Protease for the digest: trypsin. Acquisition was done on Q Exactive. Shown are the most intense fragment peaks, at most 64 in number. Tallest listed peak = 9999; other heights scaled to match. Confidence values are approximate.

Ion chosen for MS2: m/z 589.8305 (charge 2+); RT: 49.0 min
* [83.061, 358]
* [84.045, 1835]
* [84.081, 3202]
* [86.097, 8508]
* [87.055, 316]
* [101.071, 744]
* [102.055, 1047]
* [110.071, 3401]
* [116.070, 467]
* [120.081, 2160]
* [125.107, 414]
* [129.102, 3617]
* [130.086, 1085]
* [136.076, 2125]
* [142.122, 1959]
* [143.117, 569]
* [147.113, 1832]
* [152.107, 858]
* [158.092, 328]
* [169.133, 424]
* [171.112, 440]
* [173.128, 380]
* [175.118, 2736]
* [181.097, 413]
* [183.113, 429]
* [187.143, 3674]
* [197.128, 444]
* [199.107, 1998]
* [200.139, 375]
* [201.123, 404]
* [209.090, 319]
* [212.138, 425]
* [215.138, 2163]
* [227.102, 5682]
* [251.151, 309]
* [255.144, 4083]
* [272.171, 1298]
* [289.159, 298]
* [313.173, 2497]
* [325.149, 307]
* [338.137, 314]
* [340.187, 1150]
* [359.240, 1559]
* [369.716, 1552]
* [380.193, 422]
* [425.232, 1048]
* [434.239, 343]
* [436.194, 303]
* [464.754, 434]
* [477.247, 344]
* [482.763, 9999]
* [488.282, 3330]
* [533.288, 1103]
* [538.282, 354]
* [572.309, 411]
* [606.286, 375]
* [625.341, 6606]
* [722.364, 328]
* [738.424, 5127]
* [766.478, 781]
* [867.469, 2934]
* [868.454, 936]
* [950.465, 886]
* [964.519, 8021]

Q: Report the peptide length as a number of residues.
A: It has 10 residues.

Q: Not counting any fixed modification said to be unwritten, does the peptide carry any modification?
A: None.

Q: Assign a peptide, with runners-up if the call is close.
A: LTPEIHEIAR
Reliability: 0.99

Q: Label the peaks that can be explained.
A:
y8^2: 482.763
immonium L/I: 86.097
y8: 964.519
y5: 625.341
int(PE): 227.102
y6: 738.424
a2: 187.143
immonium H: 110.071
y4: 488.282
y7: 867.469
y1: 175.118
y5^2: 313.173
b2: 215.138
int(TP): 199.107
immonium E-18: 84.045
y3: 359.240
y6^2: 369.716
int(PEI): 340.187
y9^2: 533.288
y7-18^2: 425.232
immonium E: 102.055
b2-18: 197.128
int(TP-28): 171.112
int(EIH): 380.193
int(TP-18): 181.097
int(PEIHE): 606.286
int(PEIH): 477.247
y7^2: 434.239
y1-17: 158.092
int(PE-18): 209.090
int(IH): 251.151

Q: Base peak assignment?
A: m/z 482.763: y8^2, the last 8 residues (PEIHEIAR), charge 2+.